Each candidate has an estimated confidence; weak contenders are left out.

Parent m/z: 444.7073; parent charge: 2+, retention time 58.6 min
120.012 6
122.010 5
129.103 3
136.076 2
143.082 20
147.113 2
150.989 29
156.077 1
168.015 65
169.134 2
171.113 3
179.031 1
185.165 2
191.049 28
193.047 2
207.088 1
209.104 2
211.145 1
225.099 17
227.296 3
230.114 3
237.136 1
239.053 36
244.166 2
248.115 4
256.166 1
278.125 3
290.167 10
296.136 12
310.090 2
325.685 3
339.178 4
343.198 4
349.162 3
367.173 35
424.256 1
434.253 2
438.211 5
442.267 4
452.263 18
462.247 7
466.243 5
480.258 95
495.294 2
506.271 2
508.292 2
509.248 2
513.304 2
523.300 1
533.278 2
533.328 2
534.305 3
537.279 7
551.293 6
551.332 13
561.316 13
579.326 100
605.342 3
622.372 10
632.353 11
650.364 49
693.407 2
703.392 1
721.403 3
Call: HSAALVAAC[+45.9877] (confidence 0.99)
PTMs: methylthio (MMTS) blocking on C9
Monoisotopic mass: 887.3993 Da
Explained intensity: 79%
Neutral mass: 887.400 Da
Residues the ladder does not order: H1-S2
Annotation: {"internal AA": 143.082, "y1": 168.015, "internal VA": 171.113, "b2-H2O": 207.088, "b2": 225.099, "internal SAA": 230.114, "y2": 239.053, "internal AAL": 256.166, "b3-H2O": 278.125, "b6(2+)": 290.167, "b3": 296.136, "y3": 310.090, "b7(2+)": 325.685, "a4": 339.178, "internal SAAL": 343.198, "b4-H2O": 349.162, "b4": 367.173, "a5": 452.263, "b5-H2O": 462.247, "b5": 480.258, "a6": 551.332, "b6-H2O": 561.316, "b6": 579.326, "a7": 622.372, "b7-H2O": 632.353, "b7": 650.364, "a8": 693.407, "b8-H2O": 703.392, "b8": 721.403}

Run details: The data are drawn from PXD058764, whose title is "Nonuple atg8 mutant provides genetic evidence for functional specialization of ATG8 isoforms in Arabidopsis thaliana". organism=Arabidopsis thaliana. Sample details: strain: Col-0; material: seedlings, 7-day-old; extract: streptavidin pull-down of biotinylated proteins, on-bead trypsin digest. Cleavage enzyme: trypsin. MS instrument: Orbitrap Exploris 480 | fragmentation: HCD.